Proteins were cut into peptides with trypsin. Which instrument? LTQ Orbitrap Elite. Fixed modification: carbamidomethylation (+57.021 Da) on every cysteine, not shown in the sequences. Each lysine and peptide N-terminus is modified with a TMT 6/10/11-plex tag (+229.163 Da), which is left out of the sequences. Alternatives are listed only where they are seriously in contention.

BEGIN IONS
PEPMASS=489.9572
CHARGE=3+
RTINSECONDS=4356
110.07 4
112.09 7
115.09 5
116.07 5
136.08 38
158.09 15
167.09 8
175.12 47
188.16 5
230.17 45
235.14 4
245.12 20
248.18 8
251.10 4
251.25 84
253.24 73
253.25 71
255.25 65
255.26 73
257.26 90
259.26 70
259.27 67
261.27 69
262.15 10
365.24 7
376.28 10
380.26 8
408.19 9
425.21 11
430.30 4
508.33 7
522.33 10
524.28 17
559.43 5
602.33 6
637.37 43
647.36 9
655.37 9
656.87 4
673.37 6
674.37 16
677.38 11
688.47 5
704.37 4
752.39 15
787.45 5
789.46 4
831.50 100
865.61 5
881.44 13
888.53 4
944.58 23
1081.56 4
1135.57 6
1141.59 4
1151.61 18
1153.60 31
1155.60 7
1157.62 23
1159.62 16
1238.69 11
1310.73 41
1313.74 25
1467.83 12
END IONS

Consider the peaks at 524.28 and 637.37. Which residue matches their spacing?
Taking the difference yields 113.09, in agreement with leucine or isoleucine (L/I), residue mass 113.08.

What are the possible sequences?
KEDIVYSR [very strong]

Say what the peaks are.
{"immonium R-NH3": 112.09, "immonium Y": 136.08, "y(1)-NH3": 158.09, "y(1)": 175.12, "intact tag": 230.17, "y(2)-NH3": 245.12, "y(2)": 262.15, "y(3)-NH3": 408.19, "y(3)": 425.21, "b(5)^2": 522.33, "y(4)": 524.28, "a(1)": 559.43, "y(5)": 637.37, "a(2)": 688.47, "y(6)": 752.39, "b(3)": 831.50, "y(7)": 881.44, "b(4)": 944.58}

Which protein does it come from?
Anoctamin (MGAL_10B007630, A0A8B6D6T7), residues 706 to 713.

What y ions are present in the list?
y1, y2, y3, y4, y5, y6 and y7.

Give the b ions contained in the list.
b3, b4 and b5.

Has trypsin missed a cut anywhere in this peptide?
Cleavage did not occur after K1; the total is 1.